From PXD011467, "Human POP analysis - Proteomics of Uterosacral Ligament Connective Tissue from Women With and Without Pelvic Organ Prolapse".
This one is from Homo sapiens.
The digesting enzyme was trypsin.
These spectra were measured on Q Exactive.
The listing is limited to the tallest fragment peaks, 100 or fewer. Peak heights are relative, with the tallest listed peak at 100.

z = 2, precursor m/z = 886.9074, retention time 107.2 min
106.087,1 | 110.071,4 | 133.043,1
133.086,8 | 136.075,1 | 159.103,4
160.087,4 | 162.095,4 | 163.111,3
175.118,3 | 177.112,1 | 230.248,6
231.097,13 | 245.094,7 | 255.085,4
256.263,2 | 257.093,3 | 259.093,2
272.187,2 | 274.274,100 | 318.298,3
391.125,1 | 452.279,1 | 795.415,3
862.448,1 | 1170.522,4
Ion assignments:
- 133.04: Imm-C(cam)
- 231.10: y2
- 391.13: y3
- 452.28: b1
- 795.42: b4
- 1170.52: b7
Assignment: (itraq8)-FIDDMEDVLC(cam)PD
Reliability: 85%
Alternative assignments: something else, 15%
Modifications: an iTRAQ 8-plex tag on the N-terminus and carbamidomethylation on C10
Calculated monoisotopic mass: 1771.7951 Da
Error: +2.9 ppm
Source protein: Collagen alpha-2(VI) chain (COL6A2, P12110)
Position in protein: 797-808
Taxon: Homo sapiens
Observed mass: 1771.800 Da
Order not shown by the fragments: I2-D4, M5-D7, V8-L9, P11-D12